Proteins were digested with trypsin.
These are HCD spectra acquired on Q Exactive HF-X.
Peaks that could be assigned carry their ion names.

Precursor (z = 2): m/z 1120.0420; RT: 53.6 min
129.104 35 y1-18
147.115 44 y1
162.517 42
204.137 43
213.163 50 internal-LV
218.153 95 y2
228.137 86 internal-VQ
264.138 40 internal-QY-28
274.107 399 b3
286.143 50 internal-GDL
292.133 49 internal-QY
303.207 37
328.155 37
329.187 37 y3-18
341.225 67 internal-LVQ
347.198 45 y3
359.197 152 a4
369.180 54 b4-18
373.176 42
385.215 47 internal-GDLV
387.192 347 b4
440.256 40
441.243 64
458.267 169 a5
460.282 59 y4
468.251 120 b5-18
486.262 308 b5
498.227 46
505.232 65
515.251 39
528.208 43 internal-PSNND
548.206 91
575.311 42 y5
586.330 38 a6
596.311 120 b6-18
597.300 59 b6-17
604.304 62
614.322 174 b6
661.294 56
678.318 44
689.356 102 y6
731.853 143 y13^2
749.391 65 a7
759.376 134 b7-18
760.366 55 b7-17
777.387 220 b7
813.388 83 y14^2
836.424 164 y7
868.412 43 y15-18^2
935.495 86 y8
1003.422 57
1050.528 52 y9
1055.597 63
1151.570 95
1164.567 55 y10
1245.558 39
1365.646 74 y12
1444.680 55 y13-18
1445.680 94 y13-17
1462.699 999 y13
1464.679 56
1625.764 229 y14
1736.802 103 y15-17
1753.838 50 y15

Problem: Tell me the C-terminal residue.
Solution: Lysine (K).

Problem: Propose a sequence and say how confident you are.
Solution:
1. TGDLVQYPSNNDVFNDLEAK, secure, 99%

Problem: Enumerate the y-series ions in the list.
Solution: y1, y2, y3, y4, y5, y6, y7, y8, y9, y10, y12, y13, y14 and y15.

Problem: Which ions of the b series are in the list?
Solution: b3, b4, b5, b6 and b7.